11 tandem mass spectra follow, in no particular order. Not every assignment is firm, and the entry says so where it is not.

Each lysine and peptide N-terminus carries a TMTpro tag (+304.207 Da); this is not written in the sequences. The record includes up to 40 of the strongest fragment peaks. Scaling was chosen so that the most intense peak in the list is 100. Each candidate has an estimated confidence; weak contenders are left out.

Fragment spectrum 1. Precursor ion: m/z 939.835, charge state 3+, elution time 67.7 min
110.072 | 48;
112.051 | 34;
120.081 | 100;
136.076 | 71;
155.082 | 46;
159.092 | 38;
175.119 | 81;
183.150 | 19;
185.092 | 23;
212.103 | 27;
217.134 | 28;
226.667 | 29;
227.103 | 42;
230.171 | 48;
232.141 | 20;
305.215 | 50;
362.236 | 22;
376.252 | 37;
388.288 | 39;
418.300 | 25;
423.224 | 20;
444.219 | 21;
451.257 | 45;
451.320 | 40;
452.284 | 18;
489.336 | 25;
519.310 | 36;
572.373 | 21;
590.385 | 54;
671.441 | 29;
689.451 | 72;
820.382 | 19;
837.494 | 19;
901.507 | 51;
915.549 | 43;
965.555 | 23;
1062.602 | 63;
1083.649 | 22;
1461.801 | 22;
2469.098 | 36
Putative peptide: DVPPSINTTNIDTLLVATDQTER [uncertain]
Peak annotations: 175.119: y1, 305.215: tag ion, 519.310: b2, 820.382: y7

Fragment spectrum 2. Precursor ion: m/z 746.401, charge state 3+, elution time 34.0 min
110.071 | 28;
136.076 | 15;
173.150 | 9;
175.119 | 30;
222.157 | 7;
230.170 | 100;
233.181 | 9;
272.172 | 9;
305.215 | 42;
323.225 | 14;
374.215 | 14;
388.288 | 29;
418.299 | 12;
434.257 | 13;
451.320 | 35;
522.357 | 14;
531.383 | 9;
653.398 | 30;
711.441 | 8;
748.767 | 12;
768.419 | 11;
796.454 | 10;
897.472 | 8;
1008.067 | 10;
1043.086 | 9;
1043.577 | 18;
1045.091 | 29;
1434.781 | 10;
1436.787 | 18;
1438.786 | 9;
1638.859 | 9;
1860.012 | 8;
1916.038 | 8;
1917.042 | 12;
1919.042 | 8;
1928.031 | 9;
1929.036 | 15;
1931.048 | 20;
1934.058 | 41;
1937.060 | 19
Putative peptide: no peptide assigned

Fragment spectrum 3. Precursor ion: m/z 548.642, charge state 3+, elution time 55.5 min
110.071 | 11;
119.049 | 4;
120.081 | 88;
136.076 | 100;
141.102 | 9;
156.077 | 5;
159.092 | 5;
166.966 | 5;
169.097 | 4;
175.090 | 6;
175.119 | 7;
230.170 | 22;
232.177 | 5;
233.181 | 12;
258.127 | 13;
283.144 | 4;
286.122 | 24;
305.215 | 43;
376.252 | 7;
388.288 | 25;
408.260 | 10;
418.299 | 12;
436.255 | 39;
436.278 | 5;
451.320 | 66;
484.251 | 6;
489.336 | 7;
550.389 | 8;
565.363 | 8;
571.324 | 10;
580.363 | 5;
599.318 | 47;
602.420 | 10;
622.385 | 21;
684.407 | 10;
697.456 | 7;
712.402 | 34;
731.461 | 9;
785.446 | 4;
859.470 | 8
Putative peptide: MYLFYGNK [probable]
Chemical formula: C66[13C]14H120N12[15N]4O18S | Calculated monoisotopic mass: 1642.9038 Da | Species: Homo sapiens
Peak annotations: 120.081: imm F, 136.076: imm Y, 305.215: tag ion, 408.260: a1, 436.255: b1, 451.320: y1, 565.363: y2, 571.324: a2, 599.318: b2, 622.385: y3, 684.407: a3, 712.402: b3, 785.446: y4, 859.470: b4

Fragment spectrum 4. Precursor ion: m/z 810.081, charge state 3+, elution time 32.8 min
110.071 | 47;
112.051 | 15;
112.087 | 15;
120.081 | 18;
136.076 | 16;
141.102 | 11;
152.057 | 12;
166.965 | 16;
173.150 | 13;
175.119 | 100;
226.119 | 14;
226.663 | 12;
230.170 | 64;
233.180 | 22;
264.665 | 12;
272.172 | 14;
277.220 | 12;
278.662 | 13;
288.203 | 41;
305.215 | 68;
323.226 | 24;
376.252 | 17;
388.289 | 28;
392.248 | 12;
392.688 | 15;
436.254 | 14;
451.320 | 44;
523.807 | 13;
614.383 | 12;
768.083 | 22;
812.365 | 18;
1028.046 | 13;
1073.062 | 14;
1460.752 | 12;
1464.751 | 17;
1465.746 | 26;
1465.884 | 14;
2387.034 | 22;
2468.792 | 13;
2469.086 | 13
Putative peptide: unidentified

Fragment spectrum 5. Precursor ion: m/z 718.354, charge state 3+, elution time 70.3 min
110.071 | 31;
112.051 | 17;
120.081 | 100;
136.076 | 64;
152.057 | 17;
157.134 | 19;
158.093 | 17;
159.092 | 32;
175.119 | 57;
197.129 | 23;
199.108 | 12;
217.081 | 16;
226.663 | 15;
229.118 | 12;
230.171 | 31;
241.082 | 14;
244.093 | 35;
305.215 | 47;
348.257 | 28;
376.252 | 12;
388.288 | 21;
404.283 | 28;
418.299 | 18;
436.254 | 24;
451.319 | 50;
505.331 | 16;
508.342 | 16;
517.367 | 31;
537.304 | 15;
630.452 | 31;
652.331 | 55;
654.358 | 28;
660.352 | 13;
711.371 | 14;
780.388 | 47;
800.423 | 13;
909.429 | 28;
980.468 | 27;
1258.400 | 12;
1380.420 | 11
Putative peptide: unknown

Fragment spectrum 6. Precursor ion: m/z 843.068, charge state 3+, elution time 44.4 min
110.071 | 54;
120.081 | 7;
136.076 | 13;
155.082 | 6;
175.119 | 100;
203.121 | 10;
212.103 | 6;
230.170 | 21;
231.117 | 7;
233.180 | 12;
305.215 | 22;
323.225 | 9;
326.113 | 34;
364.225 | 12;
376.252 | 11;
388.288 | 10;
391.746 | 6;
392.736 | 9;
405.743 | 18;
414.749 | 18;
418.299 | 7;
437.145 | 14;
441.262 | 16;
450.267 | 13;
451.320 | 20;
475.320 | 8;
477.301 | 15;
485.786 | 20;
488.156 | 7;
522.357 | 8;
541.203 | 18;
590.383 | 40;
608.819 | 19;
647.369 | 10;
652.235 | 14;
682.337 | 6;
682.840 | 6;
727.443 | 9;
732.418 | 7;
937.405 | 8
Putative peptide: unidentified

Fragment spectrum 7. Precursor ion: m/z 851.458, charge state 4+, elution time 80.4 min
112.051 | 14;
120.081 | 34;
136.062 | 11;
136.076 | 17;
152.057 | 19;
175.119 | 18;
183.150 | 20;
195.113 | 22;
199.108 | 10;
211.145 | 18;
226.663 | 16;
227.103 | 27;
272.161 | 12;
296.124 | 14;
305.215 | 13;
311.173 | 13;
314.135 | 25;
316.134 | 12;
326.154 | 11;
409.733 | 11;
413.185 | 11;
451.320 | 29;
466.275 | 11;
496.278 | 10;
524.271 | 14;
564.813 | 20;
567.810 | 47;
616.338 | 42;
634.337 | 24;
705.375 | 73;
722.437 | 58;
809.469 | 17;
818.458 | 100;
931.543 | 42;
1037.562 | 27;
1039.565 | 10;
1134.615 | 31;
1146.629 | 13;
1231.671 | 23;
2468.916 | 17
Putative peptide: unidentified

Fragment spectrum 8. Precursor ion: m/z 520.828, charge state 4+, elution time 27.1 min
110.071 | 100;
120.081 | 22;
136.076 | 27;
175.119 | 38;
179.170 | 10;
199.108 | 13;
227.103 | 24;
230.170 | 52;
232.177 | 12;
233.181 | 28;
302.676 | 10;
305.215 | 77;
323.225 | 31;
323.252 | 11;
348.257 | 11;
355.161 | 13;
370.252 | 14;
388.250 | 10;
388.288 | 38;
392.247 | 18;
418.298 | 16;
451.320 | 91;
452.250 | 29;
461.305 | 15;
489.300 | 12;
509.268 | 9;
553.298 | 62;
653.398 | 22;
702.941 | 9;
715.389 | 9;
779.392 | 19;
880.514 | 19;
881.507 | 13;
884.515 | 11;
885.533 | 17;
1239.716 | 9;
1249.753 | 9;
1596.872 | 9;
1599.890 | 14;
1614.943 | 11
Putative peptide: M[Oxidation]TVLRTLPRLQK [uncertain]
Peak annotations: 305.215: tag ion, 451.320: y1, 452.250: b1, 489.300: b2-CH4SO, 553.298: b2

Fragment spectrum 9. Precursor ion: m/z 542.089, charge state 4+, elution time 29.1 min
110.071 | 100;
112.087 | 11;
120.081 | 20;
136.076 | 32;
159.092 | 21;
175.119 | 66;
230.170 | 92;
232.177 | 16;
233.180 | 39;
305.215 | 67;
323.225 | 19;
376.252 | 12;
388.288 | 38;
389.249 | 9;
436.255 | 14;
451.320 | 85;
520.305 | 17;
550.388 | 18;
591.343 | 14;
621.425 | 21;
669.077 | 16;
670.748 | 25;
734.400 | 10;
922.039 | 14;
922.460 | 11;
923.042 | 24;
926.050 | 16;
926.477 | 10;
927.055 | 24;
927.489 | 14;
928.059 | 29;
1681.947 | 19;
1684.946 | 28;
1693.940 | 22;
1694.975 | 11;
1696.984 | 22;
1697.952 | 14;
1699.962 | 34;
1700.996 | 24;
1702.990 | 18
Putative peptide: MKDEKGLK [uncertain]
Peak annotations: 305.215: tag ion, 436.255: b1, 451.320: y1, 621.425: y3

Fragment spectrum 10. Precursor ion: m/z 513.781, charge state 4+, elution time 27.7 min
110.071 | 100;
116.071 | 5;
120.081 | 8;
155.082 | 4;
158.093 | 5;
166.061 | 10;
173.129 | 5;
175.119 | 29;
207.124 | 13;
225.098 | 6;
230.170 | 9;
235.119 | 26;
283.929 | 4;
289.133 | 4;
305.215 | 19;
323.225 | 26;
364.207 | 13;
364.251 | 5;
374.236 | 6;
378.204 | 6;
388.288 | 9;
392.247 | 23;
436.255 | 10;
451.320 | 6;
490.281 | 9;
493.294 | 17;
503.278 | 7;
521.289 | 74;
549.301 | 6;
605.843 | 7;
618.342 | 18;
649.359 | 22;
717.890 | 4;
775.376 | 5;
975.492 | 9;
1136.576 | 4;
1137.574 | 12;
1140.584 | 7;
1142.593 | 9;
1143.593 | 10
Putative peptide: TLTVQYRMHQAIMR [favoured]
Peak annotations: 110.071: imm H, 158.093: y1-NH3, 175.119: y1, 289.133: y2-NH3, 305.215: tag ion, 378.204: y6^2, 490.281: y4, 618.342: y5, 649.359: b8^2, 717.890: b9^2

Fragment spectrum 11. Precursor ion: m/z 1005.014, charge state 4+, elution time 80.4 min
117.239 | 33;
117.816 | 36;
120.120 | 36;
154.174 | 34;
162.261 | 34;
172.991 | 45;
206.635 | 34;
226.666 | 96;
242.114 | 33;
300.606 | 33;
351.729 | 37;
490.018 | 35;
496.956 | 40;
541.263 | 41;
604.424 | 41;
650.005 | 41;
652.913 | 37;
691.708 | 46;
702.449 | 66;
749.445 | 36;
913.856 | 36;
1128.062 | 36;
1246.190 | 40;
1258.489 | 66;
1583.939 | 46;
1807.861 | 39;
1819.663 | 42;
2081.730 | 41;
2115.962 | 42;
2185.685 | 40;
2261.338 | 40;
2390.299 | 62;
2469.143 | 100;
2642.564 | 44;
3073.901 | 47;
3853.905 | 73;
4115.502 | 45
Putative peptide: unassigned

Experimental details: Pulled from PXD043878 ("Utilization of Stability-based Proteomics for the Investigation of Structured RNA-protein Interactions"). Sample: Homo sapiens. Sample details: strain: LNCaP; material: nuclear lysate. Protease for the digest: trypsin. Fragmentation by HCD; spectra measured on Orbitrap Exploris 480.